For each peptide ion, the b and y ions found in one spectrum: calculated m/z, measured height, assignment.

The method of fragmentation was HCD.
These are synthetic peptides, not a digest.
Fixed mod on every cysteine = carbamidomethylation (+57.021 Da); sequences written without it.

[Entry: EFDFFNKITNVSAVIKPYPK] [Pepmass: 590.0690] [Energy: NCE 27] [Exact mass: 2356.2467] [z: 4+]
Peak m/z	Abundance	Annotation
147.113	1	y(1)+
244.166	13	y(2)+
277.118	6	b(2)+
373.234	2	y(6)++
392.145	3	b(3)+
405.908	1	y(11)+++
422.768	5	y(7)++
439.591	5	y(12)+++
458.287	9	y(8)++
501.803	30	y(9)++
504.282	16	y(4)+
519.984	11	y(14)+++
551.337	20	y(10)++
557.998	39	y(15)+++
607.021	100	y(16)+++
608.358	45	y(11)++
632.377	12	y(5)+
656.044	43	y(17)+++
658.882	79	y(12)++
694.386	63	y(18)+++
715.424	19	y(13)++
743.409	6	y(19)+++
745.461	20	y(6)+
779.472	6	y(14)++
836.493	4	y(15)++
844.529	12	y(7)+
910.027	2	y(16)++
915.566	11	y(8)+
1002.598	18	y(9)+
1101.667	2	y(10)+
//

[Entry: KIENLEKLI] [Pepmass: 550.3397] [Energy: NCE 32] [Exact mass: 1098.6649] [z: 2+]
Peak m/z	Abundance	Annotation
132.102	15	y(1)+
242.186	15	b(2)+
245.186	46	y(2)+
371.229	24	b(3)+
373.281	20	y(3)+
428.250	4	b(7)++
484.792	67	b(8)++
502.324	7	y(4)+
598.356	31	b(5)+
615.408	4	y(5)+
727.398	100	b(6)+
729.451	7	y(6)+
855.493	70	b(7)+
858.493	22	y(7)+
968.578	11	b(8)+
971.577	11	y(8)+
//

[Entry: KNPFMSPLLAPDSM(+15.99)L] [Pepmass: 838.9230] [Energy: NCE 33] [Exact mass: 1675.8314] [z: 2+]
Peak m/z	Abundance	Annotation
132.102	1	y(1)+
243.145	9	b(2)+
279.137	19	y(2)+
340.198	2	b(3)+
366.169	19	y(3)+
458.241	2	b(8)++
481.196	3	y(4)+
487.266	2	b(4)+
514.784	2	b(9)++
550.302	2	b(10)++
578.249	100	y(5)+
618.307	9	b(5)+
649.286	30	y(6)+
705.339	11	b(6)+
762.370	2	y(7)+
802.392	1	b(7)+
915.476	8	b(8)+
972.507	4	y(9)+
1028.560	12	b(9)+
1099.597	30	b(10)+
1311.677	1	b(12)+
//

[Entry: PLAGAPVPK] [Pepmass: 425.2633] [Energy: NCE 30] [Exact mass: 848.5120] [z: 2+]
Peak m/z	Abundance	Annotation
147.113	13	y(1)+
211.144	35	b(2)+
244.166	100	y(2)+
282.181	11	b(3)+
339.203	6	b(4)+
410.240	23	b(5)+
440.287	19	y(4)+
507.293	10	b(6)+
511.324	4	y(5)+
568.345	22	y(6)+
606.361	10	b(7)+
639.382	92	y(7)+
752.466	37	y(8)+
//

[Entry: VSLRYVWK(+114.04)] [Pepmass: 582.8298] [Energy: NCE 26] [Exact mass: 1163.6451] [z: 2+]
Peak m/z	Abundance	Annotation
187.108	7	b(2)+
261.156	86	y(1)+
447.235	66	y(2)+
456.293	10	b(4)+
489.780	2	y(6)++
533.296	10	y(7)++
546.303	7	y(3)+
619.356	8	b(5)+
709.367	4	y(4)+
718.425	79	b(6)+
865.468	10	y(5)+
904.504	100	b(7)+
978.552	14	y(6)+
1065.584	15	y(7)+
//

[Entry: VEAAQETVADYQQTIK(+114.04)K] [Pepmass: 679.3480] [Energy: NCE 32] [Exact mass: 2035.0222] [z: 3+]
Peak m/z	Abundance	Annotation
147.113	17	y(1)+
229.118	100	b(2)+
300.155	45	b(3)+
371.193	12	b(4)+
389.251	88	y(2)+
430.253	2	y(6)++
499.251	10	b(5)+
502.335	31	y(3)+
511.785	3	y(7)++
569.299	2	y(8)++
603.382	54	y(4)+
604.817	4	y(9)++
628.294	13	b(6)+
704.875	2	y(11)++
729.341	16	b(7)+
731.441	41	y(5)+
828.410	7	b(8)+
833.426	2	y(13)++
859.500	24	y(6)+
868.944	2	y(14)++
899.447	3	b(9)+
904.463	2	y(15)++
1014.474	10	b(10)+
1022.563	25	y(7)+
1137.590	38	y(8)+
1208.627	69	y(9)+
1307.695	18	y(10)+
1408.743	17	y(11)+
1537.786	7	y(12)+
//

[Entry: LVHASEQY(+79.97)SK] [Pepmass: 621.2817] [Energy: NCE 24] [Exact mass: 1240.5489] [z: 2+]
Peak m/z	Abundance	Annotation
213.160	2	b(2)+
234.145	2	y(2)+
350.219	15	b(3)+
421.256	8	b(4)+
477.174	2	y(3)+
508.288	2	b(5)+
515.206	100	y(8)++
564.740	9	y(9)++
605.233	2	y(4)+
637.330	2	b(6)+
734.276	2	y(5)+
765.389	2	b(7)+
821.308	14	y(6)+
892.345	18	y(7)+
1008.419	1	b(8)+
1029.404	8	y(8)+
1095.451	2	b(9)+
//